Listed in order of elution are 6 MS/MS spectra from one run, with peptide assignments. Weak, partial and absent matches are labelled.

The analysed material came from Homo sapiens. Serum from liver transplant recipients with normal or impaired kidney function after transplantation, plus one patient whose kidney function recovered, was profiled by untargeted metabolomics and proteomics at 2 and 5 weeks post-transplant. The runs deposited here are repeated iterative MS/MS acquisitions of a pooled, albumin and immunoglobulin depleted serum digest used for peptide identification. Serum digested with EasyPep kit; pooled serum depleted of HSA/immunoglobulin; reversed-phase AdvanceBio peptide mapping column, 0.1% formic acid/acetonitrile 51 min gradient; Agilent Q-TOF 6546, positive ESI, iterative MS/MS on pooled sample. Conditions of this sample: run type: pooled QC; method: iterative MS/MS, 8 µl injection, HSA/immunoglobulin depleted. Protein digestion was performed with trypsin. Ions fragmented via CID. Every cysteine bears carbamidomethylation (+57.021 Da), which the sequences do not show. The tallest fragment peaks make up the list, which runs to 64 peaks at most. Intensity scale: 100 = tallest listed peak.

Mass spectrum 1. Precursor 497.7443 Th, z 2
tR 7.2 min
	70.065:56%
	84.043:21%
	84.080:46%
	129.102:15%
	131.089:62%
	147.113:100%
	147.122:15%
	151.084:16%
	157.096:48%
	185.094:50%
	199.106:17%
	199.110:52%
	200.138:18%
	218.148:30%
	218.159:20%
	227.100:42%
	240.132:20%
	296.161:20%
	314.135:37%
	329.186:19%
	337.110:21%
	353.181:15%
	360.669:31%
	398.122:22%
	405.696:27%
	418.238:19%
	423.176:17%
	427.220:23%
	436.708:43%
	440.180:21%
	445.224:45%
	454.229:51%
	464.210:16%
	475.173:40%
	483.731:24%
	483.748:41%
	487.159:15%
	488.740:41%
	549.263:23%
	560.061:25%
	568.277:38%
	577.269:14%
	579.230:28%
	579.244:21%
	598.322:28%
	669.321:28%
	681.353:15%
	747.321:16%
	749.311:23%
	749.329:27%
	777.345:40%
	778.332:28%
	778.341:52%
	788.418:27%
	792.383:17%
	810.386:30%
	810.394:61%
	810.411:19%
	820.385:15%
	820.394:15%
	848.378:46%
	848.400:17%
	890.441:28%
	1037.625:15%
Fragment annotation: none made
Candidates: not identified

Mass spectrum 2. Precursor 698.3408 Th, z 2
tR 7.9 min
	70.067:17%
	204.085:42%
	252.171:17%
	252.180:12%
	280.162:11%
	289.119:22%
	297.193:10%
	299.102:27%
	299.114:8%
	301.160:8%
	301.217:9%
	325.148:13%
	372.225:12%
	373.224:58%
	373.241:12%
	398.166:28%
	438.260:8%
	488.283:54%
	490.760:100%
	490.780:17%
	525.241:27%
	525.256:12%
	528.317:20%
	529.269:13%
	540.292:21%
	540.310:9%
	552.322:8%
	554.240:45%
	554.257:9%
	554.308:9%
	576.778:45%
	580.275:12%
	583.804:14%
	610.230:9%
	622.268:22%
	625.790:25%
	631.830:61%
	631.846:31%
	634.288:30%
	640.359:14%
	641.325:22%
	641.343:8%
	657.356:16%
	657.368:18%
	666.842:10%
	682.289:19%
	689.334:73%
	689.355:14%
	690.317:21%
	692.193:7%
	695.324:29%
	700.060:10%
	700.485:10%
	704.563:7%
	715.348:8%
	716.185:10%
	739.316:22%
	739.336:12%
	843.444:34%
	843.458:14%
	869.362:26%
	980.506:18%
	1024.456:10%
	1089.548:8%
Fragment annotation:
70.067,imm P
289.119,a3
299.102,b3-H2O
372.225,y3
398.166,b4-H2O
490.760,y7²⁺
528.317,y4
540.292,y8²⁺
583.804,y9²⁺
631.830,y10-H2O²⁺
657.368,y5
689.334,precursor-H2O²⁺
739.316,b6
843.444,y6
980.506,y7
1024.456,b8
Candidates:
- DNSVHWERPQK: 99%
PTMs: none
Chemical formula: C60H90N20O19
Bonds covered: 7 of 10
Protein: Alpha-2-macroglobulin (A2M, P01023)
Residues: 1178-1188
Order not fixed by the main ion series: D1-N2, P9-K11

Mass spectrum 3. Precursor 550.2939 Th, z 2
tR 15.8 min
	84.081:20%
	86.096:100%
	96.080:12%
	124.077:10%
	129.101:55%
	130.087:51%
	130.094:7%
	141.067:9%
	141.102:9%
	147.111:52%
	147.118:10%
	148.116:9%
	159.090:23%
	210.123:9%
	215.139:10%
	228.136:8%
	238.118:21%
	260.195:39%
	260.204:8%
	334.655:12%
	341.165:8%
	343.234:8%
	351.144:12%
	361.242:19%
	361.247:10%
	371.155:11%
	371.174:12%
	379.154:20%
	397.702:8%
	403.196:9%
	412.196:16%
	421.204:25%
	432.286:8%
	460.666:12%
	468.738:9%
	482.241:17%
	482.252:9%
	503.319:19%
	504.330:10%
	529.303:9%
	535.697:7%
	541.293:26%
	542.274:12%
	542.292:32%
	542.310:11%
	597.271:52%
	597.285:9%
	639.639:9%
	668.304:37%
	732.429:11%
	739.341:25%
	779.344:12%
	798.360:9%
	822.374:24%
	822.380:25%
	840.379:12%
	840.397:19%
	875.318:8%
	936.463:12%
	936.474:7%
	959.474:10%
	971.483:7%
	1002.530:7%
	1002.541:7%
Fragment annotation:
84.081,imm K-NH3
86.096,imm L/I
129.101,y1-H2O
130.087,y1-NH3
147.111,y1
148.116,y1 isotope
260.195,y2
541.293,precursor-H2O²⁺
597.285,y5
822.380,b7-H2O
840.397,b7
936.463,b8-NH3
971.483,y8
Candidates:
- KINFDALLK with a calcium ion in place of two protons (+37.947 Da) (unlocalised): 90%
Protein: Bax inhibitor 1 (TMBIM6, P55061)
Residues: 7-15

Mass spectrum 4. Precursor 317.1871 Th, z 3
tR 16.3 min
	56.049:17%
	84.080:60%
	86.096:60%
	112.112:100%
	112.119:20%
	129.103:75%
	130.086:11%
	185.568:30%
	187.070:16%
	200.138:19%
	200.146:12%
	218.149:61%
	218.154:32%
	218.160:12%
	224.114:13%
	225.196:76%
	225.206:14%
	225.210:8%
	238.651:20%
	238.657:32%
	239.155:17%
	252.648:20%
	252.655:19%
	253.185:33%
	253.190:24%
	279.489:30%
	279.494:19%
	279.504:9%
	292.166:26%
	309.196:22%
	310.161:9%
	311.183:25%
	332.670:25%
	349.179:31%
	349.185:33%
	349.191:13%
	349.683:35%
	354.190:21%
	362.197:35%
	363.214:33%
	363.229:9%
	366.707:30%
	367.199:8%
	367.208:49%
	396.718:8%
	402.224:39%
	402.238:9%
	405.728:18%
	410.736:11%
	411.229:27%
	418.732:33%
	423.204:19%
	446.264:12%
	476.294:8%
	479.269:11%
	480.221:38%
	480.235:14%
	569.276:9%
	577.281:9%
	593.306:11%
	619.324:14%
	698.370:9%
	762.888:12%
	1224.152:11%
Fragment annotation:
84.080,imm K-NH3
86.096,imm L/I
112.112,a1
129.103,y1-H2O
130.086,y1-NH3
200.138,y2-H2O
218.149,y2
225.196,a2
252.648,b5²⁺
253.190,b2
292.166,y5²⁺
309.196,b6²⁺
311.183,precursor-H2O³⁺
349.185,y7²⁺
366.707,b7²⁺
396.718,y8-H2O²⁺
402.224,b8²⁺
405.728,y8²⁺
446.264,y4
Candidates:
- (+26.02)-ILGGHLDAK: 85%
PTMs: an acetaldehyde adduct on the N-terminus
Bonds covered: 7 of 8
Order not fixed by the main ion series: none

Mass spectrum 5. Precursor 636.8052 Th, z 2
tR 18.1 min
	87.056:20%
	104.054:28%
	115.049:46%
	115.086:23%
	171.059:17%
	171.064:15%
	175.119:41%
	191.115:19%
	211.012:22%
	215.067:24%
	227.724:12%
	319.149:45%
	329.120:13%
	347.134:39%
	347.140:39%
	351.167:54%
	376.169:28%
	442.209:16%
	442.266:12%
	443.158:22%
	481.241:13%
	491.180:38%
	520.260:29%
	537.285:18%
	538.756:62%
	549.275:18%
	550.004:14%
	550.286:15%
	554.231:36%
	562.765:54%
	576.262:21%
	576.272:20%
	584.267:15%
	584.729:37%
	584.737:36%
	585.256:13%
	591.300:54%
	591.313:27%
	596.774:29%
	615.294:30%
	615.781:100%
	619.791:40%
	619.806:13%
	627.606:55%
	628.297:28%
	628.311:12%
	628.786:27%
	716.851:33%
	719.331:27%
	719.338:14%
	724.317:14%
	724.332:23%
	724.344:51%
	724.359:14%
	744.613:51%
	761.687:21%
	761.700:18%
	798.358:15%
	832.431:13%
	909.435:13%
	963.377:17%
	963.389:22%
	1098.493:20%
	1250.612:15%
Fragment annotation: none made
Candidates: no peptide assigned

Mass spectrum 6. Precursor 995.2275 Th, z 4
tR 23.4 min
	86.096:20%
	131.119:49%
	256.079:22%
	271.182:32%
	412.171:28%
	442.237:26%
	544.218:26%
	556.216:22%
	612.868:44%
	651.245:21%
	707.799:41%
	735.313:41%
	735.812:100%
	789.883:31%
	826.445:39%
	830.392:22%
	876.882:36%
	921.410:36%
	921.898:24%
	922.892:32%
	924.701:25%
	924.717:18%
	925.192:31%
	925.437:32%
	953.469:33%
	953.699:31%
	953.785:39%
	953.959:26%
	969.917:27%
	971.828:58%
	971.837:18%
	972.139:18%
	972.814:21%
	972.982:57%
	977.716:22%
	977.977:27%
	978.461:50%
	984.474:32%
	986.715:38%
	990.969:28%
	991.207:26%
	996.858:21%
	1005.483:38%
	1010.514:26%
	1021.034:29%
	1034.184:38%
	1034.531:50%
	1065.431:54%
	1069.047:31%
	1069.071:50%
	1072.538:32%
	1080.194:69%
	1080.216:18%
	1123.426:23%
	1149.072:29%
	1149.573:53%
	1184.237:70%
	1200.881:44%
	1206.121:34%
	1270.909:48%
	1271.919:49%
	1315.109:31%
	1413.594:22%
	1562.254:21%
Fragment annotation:
86.096,imm L/I
271.182,y4²⁺
735.313,b15²⁺
921.410,b18²⁺
969.917,b19²⁺
971.828,y25³⁺
990.969,precursor-NH3⁴⁺
1065.431,b11
1069.071,y18²⁺
1149.072,y19²⁺
1149.573,y19²⁺ isotope
1413.594,b27²⁺
Candidates:
- APDAGGCLHADPDLGVLCPTGCQLQEALLQQERPIR and a sodium ion in place of a proton (+21.982 Da), position not fixed by the fragments: 40%